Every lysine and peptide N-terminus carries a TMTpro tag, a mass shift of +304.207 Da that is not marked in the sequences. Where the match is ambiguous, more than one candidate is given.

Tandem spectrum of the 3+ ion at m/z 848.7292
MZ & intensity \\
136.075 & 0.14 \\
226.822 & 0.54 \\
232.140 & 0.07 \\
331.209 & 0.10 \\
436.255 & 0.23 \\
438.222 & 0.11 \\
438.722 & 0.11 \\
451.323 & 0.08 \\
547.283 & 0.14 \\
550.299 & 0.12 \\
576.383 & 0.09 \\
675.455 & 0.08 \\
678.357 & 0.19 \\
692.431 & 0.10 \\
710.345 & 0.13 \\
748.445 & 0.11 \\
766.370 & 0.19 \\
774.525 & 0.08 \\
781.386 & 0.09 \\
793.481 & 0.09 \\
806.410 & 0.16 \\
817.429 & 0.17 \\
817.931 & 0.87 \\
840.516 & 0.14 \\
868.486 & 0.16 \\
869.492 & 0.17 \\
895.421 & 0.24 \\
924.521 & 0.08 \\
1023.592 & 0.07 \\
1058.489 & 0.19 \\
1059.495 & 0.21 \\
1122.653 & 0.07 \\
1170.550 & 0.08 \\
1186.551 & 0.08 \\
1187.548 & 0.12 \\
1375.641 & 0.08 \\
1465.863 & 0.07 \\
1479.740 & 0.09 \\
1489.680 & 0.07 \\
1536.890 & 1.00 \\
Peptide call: MNQQSYNSTQYNAYSEVGR (confidence 0.99)
Modified residues: only the fixed ones
Formula: C101[13C]7H163N29[15N]2O38S
Error: -0.5 ppm
Intensity explained: 31%
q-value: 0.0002
Source protein: Bdellovibrio beta-sandwich domain-containing protein (Bd1046, Q6MP22)
Neutral mass: 2543.166 Da
Identified fragments: 136.075 = Imm-Y, 232.140 = y2, 331.209 = y3, 436.255 = b1, 547.283 = y5, 550.299 = b2, 678.357 = b3, 710.345 = y6, 781.386 = y7, 806.410 = b4, 895.421 = y8, 1058.489 = y9, 1059.495 = y9 13C, 1170.550 = b7, 1186.551 = y10

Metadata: Sampled organism(s): Bdellovibrio bacteriovorus HD100. Conditions of this sample: strain: HD100 and K-12 MG1655; material: cell pellet; genotype: wild type; medium: Ca/HEPES buffer. Proteolytic enzyme: trypsin. Instrument for these spectra: Orbitrap Fusion Lumos.